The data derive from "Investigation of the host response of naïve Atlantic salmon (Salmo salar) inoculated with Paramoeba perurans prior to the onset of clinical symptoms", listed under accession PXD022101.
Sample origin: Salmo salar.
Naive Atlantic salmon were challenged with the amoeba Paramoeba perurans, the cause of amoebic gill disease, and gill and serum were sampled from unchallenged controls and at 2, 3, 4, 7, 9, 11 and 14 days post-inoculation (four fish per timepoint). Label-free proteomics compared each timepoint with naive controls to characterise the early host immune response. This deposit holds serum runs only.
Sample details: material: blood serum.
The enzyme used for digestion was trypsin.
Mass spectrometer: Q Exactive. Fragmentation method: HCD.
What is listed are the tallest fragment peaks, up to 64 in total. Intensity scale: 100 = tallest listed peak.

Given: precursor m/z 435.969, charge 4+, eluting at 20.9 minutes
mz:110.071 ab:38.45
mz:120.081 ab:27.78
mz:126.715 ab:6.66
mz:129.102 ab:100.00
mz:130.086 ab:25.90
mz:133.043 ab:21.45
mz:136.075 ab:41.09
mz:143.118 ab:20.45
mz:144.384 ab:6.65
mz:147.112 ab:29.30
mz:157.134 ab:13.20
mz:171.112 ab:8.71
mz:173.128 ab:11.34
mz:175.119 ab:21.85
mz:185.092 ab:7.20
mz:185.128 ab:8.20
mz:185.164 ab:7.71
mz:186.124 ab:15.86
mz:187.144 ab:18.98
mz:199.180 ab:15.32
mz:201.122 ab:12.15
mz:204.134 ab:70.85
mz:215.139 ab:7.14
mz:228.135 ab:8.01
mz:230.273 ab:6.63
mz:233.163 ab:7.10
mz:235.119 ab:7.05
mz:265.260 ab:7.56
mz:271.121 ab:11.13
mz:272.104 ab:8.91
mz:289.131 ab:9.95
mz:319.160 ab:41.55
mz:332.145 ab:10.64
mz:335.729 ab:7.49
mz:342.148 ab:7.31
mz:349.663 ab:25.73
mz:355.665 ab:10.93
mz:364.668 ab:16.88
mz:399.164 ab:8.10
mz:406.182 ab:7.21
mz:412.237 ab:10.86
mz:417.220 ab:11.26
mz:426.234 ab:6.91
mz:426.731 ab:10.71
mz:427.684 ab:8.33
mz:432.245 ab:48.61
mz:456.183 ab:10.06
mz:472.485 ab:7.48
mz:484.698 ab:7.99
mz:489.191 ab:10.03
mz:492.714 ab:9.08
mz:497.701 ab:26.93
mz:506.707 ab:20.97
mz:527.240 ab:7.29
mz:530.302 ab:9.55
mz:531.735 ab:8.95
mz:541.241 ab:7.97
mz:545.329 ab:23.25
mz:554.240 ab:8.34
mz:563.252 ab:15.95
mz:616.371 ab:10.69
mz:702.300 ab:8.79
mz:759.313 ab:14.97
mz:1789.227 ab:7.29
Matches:
1. C[Carbamidomethyl]KPC[Carbamidomethyl]HNGGTLALLDGK	99%
Mods: carbamidomethylation on C1 and carbamidomethylation on C4
Molecular formula: C72H121N23O23S2
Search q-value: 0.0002
Assigned peaks:
mz:110.071 ab:38.45 [imm(H)]
mz:120.081 ab:27.78 [unassigned]
mz:126.715 ab:6.66 [unassigned]
mz:129.102 ab:100.00 [y1-H2O]
mz:130.086 ab:25.90 [y1-NH3]
mz:133.043 ab:21.45 [a1]
mz:136.075 ab:41.09 [unassigned]
mz:143.118 ab:20.45 [unassigned]
mz:144.384 ab:6.65 [unassigned]
mz:147.112 ab:29.30 [y1]
mz:157.134 ab:13.20 [internal LA-CO]
mz:171.112 ab:8.71 [unassigned]
mz:173.128 ab:11.34 [unassigned]
mz:175.119 ab:21.85 [unassigned]
mz:185.092 ab:7.20 [unassigned]
mz:185.128 ab:8.20 [internal LA]
mz:185.164 ab:7.71 [unassigned]
mz:186.124 ab:15.86 [y2-H2O]
mz:187.144 ab:18.98 [internal TL-CO]
mz:199.180 ab:15.32 [unassigned]
mz:201.122 ab:12.15 [unassigned]
mz:204.134 ab:70.85 [y2]
mz:215.139 ab:7.14 [internal TL]
mz:228.135 ab:8.01 [unassigned]
mz:230.273 ab:6.63 [unassigned]
mz:233.163 ab:7.10 [unassigned]
mz:235.119 ab:7.05 [unassigned]
mz:265.260 ab:7.56 [unassigned]
mz:271.121 ab:11.13 [b2-H2O]
mz:272.104 ab:8.91 [b2-NH3]
mz:289.131 ab:9.95 [b2]
mz:319.160 ab:41.55 [y3]
mz:332.145 ab:10.64 [unassigned]
mz:335.729 ab:7.49 [unassigned]
mz:342.148 ab:7.31 [unassigned]
mz:349.663 ab:25.73 [unassigned]
mz:355.665 ab:10.93 [unassigned]
mz:364.668 ab:16.88 [unassigned]
mz:399.164 ab:8.10 [b6++]
mz:406.182 ab:7.21 [unassigned]
mz:412.237 ab:10.86 [unassigned]
mz:417.220 ab:11.26 [unassigned]
mz:426.234 ab:6.91 [unassigned]
mz:426.731 ab:10.71 [unassigned]
mz:427.684 ab:8.33 [unassigned]
mz:432.245 ab:48.61 [y4]
mz:456.183 ab:10.06 [b8++]
mz:472.485 ab:7.48 [unassigned]
mz:484.698 ab:7.99 [unassigned]
mz:489.191 ab:10.03 [unassigned]
mz:492.714 ab:9.08 [unassigned]
mz:497.701 ab:26.93 [b9-H2O++]
mz:506.707 ab:20.97 [b9++]
mz:527.240 ab:7.29 [unassigned]
mz:530.302 ab:9.55 [unassigned]
mz:531.735 ab:8.95 [unassigned]
mz:541.241 ab:7.97 [unassigned]
mz:545.329 ab:23.25 [y5]
mz:554.240 ab:8.34 [b10-H2O++]
mz:563.252 ab:15.95 [b10++]
mz:616.371 ab:10.69 [y6]
mz:702.300 ab:8.79 [unassigned]
mz:759.313 ab:14.97 [unassigned]
mz:1789.227 ab:7.29 [unassigned]